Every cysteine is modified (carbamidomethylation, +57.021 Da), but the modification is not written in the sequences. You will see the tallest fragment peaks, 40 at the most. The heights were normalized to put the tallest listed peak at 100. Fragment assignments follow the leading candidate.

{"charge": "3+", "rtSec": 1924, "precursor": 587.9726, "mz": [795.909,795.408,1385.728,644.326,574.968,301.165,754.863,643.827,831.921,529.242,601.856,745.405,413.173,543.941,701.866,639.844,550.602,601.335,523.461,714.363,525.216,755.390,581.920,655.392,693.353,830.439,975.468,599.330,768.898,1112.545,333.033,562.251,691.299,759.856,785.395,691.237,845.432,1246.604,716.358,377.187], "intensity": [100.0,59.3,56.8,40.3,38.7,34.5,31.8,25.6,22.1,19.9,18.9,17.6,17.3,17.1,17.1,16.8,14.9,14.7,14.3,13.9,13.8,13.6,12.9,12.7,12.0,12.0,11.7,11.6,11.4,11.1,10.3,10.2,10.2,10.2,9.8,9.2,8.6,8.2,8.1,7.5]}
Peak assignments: 301.165 y6²⁺ | 377.187 b4 | 601.335 y6 | 643.827 y11²⁺ | 644.326 b6-H2O | 693.353 y12²⁺ | 716.358 y7 | 795.408 y14²⁺ | 795.909 y14²⁺ 13C | 1385.728 y12
Leading candidate: TAGFVWREVDPTGQAK (prob. 90%)
PTMs: none | Mass error: +6.5 ppm | Explained intensity: 44% | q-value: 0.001 | Neutral mass: 1760.896 Da | Stretches of unproven order: T1-A2, G3-F4, W6-V9, P11-K16

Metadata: Sample organism: Chlamydomonas reinhardtii. Recorded for this sample: material: purified mitochondria; extract: immunoprecipitation eluate. Digestion: trypsin. Instrument: Q Exactive.